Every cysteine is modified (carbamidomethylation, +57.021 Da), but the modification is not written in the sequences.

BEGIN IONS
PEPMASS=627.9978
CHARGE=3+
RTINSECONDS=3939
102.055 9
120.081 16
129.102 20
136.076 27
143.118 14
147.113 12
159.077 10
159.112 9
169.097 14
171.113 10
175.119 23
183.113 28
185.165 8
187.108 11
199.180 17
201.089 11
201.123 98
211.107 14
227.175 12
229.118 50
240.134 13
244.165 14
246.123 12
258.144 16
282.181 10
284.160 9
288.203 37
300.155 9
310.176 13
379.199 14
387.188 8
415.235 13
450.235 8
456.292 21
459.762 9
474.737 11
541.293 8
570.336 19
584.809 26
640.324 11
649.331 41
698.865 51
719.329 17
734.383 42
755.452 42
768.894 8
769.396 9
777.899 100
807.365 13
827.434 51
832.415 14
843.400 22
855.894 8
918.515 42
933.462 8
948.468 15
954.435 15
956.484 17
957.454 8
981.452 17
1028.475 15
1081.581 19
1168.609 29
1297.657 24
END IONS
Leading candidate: EVVSAVESYYGKNPIAR 99%
Chemical formula: C84H132N22O27; Mass error: +4.4 ppm; Backbone bonds with an ion: 12 of 16; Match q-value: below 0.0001
Labelled peaks: a1 at 102.055, immonium Y at 136.076, AV-CO internal at 143.118, SA internal at 159.077, VS-CO internal at 159.112, VS-H2O internal at 169.097, AV internal at 171.113, y1 at 175.119, VS internal at 187.108, a2 at 201.123, b2-H2O at 211.107, b2 at 229.118, VSA-H2O internal at 240.134, VSA internal at 258.144, PIA internal at 282.181, AVE internal at 300.155, b3-H2O at 310.176, SAVE internal at 387.188, y4 at 456.292, y8(2+) at 459.762, y9(2+) at 541.293, y5 at 570.336, y10(2+) at 584.809, y11-H2O(2+) at 640.324, y11(2+) at 649.331, y12(2+) at 698.865, y13(2+) at 734.383, y7 at 755.452, y14-H2O(2+) at 768.894, y14-H2O(2+)+i at 769.396, y14(2+) at 777.899, y15(2+) at 827.434, y8 at 918.515, y9 at 1081.581, y10 at 1168.609, y11 at 1297.657

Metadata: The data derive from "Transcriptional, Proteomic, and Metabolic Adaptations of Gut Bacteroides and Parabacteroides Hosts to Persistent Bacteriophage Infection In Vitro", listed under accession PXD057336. The peptides come from proteins digested with trypsin. Acquired on Orbitrap Exploris 480 with HCD.